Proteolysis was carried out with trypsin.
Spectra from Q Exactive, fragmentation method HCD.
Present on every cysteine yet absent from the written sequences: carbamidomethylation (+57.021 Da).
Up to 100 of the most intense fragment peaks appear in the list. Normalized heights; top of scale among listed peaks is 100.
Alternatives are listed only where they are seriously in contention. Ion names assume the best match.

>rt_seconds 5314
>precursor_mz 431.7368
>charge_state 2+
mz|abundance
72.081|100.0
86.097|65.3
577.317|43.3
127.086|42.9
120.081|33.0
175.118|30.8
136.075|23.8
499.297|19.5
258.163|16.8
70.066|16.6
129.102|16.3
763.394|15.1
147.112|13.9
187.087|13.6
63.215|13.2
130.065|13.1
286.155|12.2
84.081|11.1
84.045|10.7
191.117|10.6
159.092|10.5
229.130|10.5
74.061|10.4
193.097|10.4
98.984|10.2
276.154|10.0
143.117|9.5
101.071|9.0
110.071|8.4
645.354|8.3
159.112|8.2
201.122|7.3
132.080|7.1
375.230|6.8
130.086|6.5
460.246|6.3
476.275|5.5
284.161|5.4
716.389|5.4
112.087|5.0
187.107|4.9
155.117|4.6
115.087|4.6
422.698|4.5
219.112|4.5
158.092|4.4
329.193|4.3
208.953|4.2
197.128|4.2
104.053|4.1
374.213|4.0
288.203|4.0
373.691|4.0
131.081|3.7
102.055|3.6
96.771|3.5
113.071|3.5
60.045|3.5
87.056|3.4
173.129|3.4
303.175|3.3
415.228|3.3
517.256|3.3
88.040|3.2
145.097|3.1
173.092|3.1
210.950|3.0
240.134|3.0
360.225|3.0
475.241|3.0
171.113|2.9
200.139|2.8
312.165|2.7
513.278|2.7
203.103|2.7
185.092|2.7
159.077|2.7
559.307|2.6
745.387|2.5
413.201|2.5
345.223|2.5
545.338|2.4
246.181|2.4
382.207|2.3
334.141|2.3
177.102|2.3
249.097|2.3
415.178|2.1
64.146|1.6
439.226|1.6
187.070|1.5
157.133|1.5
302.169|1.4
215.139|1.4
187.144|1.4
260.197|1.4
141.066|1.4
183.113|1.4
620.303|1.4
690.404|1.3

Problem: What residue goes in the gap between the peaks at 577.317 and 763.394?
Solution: The distance between the peaks is 186.077, which fits the residue mass of tryptophan (W), 186.079.

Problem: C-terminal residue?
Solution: The residue is lysine (K).

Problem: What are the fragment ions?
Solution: y1 +K 147.112 | y2 +E 276.154 | y3 +V 375.230 | y4 +T 476.275 | y5 +T 577.317 | y6 +W 763.394 | y6²⁺ 382.207 | b2 +VW 286.155 | y1-H2O 129.102 | y1-NH3 130.086 | y5-H2O 559.307 | y6-H2O 745.387 | y6-NH3²⁺ 373.691 | a2 258.163 | internal TTV-H2O 284.161 | internal TTV 302.169 | immonium V 72.081 | immonium T 74.061 | immonium E-H2O 84.045 | immonium K-NH3 84.081 | immonium E 102.055 | immonium W 159.092

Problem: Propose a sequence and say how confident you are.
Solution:
- VWTTVEK 99%